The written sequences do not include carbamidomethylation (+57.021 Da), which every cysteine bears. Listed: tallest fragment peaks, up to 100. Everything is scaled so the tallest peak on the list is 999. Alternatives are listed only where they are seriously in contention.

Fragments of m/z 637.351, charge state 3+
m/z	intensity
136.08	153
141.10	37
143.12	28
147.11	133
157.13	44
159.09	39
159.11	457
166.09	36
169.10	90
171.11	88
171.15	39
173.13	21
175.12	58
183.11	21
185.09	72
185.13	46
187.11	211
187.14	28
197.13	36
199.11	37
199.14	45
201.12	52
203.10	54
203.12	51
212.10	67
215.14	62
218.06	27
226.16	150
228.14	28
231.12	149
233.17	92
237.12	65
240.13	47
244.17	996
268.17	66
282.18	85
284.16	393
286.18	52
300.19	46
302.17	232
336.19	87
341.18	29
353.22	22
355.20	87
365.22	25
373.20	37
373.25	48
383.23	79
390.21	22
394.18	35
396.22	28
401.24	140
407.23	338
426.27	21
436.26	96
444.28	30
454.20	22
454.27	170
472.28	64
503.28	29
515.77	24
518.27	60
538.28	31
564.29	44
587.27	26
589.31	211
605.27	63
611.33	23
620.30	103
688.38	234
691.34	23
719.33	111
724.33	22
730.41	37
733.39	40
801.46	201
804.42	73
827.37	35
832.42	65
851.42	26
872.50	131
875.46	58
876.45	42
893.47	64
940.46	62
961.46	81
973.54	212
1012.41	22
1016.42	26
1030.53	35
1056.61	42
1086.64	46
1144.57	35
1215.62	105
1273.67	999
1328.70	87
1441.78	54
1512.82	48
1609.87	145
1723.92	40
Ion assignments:
147.11 y1
503.28 y4
730.41 y6
893.47 y7
1030.53 y8
515.77 y8^2
1144.57 y9
1215.62 y10
1328.70 y11
1441.78 y12
1512.82 y13
1609.87 y14
1723.92 y15
187.11 b2
875.46 y7-H2O
876.45 y7-NH3
169.10 b2-H2O
159.11 a2
136.08 immonium Y
Sequence: SVNPALLANHYNINLEK
ID confidence: probable
PTMs: none; Calculated mass: 1909.0058 Da; Intensity explained: 19%; Backbone bonds with an ion: 12 of 16; Protein match: HECT-type E3 ubiquitin transferase (SMACR_06263, A0A8S8ZDN5); Residues the ladder does not order: S1-V2, N12-I13, N14-E16

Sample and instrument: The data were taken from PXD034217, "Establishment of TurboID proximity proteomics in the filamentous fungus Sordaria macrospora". Sample origin: Sordaria macrospora. Sample conditions: material: mycelium; medium: Sordaria Westergaard's medium with 50 nM biotin and 40 mg/L arginine; time: 4 days growth; treatment: biotin boost 10 µM, 30 min; extract: biotin affinity purification (Strep-Tactin). Digestion was done with trypsin. The data come from Q Exactive HF. Peaks come from MaxQuant's processed lists, in which most multiply charged fragments are given as 1+.